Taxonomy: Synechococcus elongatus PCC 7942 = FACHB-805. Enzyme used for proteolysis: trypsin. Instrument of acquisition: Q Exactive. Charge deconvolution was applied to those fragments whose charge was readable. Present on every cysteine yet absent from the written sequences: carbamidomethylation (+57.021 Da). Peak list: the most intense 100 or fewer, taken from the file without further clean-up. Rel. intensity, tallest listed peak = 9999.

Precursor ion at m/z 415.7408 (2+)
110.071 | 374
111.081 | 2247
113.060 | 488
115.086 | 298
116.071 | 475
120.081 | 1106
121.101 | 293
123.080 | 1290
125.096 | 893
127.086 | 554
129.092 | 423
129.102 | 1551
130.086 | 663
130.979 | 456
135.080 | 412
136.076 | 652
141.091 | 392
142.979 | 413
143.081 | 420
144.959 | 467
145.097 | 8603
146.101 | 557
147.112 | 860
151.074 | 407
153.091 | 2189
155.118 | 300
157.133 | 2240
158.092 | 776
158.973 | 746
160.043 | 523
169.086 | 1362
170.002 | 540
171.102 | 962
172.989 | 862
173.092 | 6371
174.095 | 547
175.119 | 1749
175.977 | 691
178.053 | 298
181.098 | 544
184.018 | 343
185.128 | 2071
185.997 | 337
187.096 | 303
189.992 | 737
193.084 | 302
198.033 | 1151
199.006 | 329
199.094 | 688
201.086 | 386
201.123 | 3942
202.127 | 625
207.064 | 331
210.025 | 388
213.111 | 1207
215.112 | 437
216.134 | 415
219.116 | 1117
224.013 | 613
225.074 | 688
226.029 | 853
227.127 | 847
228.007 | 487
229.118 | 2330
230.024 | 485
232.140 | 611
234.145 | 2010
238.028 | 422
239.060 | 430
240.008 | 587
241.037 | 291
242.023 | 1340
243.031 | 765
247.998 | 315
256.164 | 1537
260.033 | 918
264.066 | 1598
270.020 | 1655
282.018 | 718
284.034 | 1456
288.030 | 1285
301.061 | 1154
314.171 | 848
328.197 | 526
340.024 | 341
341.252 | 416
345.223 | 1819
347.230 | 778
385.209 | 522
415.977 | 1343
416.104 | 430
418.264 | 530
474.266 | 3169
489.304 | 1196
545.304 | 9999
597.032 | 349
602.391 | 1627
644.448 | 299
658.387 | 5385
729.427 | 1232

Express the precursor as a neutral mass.
That works out to 829.467 Da: (m/z − 1.00728) × 2.

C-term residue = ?
R = arginine.

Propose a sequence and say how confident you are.
TAIAELGR - near certain, 99%

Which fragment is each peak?
545.304  y5
145.097  a2
173.092  b2
658.387  y6
474.266  y4
345.223  y3
175.119  y1
256.164  internal-AIA
729.427  y7
314.171  internal-IAE
158.092  y1-NH3
232.140  y2
146.101  a2+i
174.095  b2+i
328.197  y3-NH3
385.209  internal-AIAE
215.112  y2-NH3